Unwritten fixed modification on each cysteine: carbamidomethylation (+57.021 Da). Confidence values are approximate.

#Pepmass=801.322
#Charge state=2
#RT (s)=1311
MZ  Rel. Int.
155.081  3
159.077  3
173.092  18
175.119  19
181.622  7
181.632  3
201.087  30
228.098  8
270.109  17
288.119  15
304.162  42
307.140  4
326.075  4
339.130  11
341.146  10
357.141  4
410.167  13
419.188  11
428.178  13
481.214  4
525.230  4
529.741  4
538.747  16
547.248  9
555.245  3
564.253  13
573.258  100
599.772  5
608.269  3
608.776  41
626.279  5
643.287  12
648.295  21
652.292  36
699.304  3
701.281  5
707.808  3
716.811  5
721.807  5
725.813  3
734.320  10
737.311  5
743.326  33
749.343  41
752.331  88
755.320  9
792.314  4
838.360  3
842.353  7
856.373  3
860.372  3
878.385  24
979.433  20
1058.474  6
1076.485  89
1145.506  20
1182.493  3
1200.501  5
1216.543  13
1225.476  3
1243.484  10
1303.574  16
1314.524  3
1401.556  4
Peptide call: AESAS(+79.97)PTETTQDER
Estimated probability: 99%
Molecular formula: C59H97N18O32P; Cleavages seen: 12 of 13; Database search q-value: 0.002; Protein's organism: Cricetulus griseus; Observed mass: 1600.629 Da
Explained peaks: int. SA (159.077) | a2 (173.092) | y1 (175.119) | b2 (201.087) | b3-H2O (270.109) | b3 (288.119) | y2 (304.162) | int. SAS(+79.97) (326.075) | b4-H2O (341.146) | y3 (419.188) | b5-H3PO4 (428.178) | y8-H2O++ (481.214) | b6-H3PO4 (525.230) | y9-H2O++ (529.741) | y9++ (538.747) | y4 (547.248) | y10-H3PO4++ (573.258) | y11-H3PO4++ (608.776) | b7-H3PO4 (626.279) | y5 (648.295) | y12-H3PO4++ (652.292) | y12++ (701.281) | y13-H3PO4++ (716.811) | y6 (749.343) | precursor-H3PO4++ (752.331) | b8-H3PO4 (755.320) | precursor-H2O++ (792.314) | b9-H3PO4 (856.373) | y7-H2O (860.372) | y7 (878.385) | y8 (979.433) | y9-H2O (1058.474) | y9 (1076.485) | y10-H3PO4 (1145.506) | b12-H3PO4 (1200.501) | y11-H3PO4 (1216.543) | y10-H2O (1225.476) | y10 (1243.484) | y12-H3PO4 (1303.574) | y11 (1314.524) | y12 (1401.556)

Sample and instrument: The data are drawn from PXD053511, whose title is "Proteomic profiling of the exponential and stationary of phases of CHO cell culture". organism=Cricetulus griseus. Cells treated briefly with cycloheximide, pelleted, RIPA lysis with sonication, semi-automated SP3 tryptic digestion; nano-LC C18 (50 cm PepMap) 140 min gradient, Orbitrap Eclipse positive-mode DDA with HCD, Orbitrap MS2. The sample: strain: CHO-K1GS (non-antibody producing); material: cell pellet; medium: CD FortiCHO with 4 mM L-glutamine; treatment: cycloheximide before harvest; dose: 100 µg/ml for 5 min; time: 96 h (exponential phase). The protease used was trypsin. The mass spectrometer used was Orbitrap Eclipse, with HCD as the fragmentation method.